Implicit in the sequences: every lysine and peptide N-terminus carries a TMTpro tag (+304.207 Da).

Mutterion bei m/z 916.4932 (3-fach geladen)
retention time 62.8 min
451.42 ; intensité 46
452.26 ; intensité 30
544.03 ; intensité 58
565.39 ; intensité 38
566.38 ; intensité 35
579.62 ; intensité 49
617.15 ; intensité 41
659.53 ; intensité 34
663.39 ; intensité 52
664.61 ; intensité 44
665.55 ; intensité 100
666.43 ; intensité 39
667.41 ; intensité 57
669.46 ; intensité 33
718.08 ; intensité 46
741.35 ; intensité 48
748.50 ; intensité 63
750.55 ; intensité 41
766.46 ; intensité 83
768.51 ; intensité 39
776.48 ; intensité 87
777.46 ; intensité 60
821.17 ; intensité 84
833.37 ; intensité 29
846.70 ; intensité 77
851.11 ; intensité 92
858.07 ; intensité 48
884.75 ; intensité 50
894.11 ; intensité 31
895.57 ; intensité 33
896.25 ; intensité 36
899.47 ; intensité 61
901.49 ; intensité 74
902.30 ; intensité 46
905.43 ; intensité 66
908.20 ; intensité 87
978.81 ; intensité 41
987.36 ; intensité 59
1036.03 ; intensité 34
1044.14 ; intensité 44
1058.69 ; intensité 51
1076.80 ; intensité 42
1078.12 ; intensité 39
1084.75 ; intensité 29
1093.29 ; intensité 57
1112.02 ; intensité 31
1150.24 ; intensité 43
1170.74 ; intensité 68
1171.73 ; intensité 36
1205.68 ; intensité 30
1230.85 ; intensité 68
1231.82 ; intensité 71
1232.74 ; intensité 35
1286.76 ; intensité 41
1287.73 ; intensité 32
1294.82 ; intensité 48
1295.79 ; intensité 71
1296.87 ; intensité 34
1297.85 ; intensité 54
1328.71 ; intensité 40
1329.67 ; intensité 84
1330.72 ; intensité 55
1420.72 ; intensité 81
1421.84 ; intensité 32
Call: NEDIPNVAVYPHNGMIDLK
How sure: highly likely, 90%
Formula: C110[13C]14H197N27[15N]4O36S
Calculated monoisotopic mass: 2746.4609 Da
Error: -1.1 ppm
Share of listed intensity explained: 13%
Backbone bonds with an ion: 7 of 18
From protein: Sodium/potassium-transporting ATPase subunit beta-3 (ATP1B3, P54709)
Neutral mass: 2746.458 Da
Annotated peaks: y1 451.42; b3 663.39; b4 776.48; b13++ 884.75; b15++ 978.81; y8 1231.82; y8 isotope 1232.74; y9 1328.71

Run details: Sample species: Homo sapiens. Experimental condition: strain: HEK293T; material: cultured cells; extract: AHA-labelled newly synthesized proteins, streptavidin enrichment. The proteins underwent trypsin digestion. Measured on Orbitrap Fusion Lumos (CID). Fragment masses are of low resolution, good to about 0.5 m/z.